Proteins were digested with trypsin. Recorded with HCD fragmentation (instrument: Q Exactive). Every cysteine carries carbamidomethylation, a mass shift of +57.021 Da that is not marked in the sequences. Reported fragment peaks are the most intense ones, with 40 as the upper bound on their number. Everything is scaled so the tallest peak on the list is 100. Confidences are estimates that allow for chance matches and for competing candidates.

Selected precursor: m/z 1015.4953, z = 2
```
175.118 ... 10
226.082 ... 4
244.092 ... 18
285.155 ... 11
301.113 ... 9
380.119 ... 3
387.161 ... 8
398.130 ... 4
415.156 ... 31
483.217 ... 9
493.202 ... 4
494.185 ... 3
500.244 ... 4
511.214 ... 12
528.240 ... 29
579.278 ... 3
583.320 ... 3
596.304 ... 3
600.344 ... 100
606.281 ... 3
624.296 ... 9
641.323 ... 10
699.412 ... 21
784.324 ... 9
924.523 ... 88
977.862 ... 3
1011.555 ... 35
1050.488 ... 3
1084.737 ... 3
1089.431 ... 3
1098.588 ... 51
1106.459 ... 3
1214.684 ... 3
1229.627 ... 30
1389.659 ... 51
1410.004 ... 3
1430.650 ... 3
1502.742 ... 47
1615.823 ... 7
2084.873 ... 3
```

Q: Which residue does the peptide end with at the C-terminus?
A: Arginine, R.

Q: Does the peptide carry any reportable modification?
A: No.

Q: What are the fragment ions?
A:
y1 +R: 175.12
y5: 600.34
y6 +V: 699.41
y9 +PGA: 924.52
y10 +S: 1011.56
y11 +S: 1098.59
y12 +M: 1229.63
y13 +C: 1389.66
y14 +L: 1502.74
y15 +I: 1615.82
b2 +NE: 244.09
b3 +G: 301.11
b4 +N: 415.16
b5 +I: 528.24
b6 +L: 641.32
b10: 1106.46
y5-NH3: 583.32
b2-H2O: 226.08
b4-NH3: 398.13
b5-NH3: 511.21
b6-NH3: 624.30
b7-NH3: 784.32
b10-NH3: 1089.43
a4: 387.16
a5: 500.24
int(GNI): 285.16

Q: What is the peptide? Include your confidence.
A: NEGNILCMSSPGAVPNTIR
Reliability: near certain
Lower-ranked matches: none close

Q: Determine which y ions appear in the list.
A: y1, y5, y6, y9, y10, y11, y12, y13, y14 and y15.

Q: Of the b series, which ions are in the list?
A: b2, b3, b4, b5, b6 and b10.

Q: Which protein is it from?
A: Dolichyl-diphosphooligosaccharide--protein glycosyltransferase subunit WBP1 (WBP1, P33767), residues 105 to 123.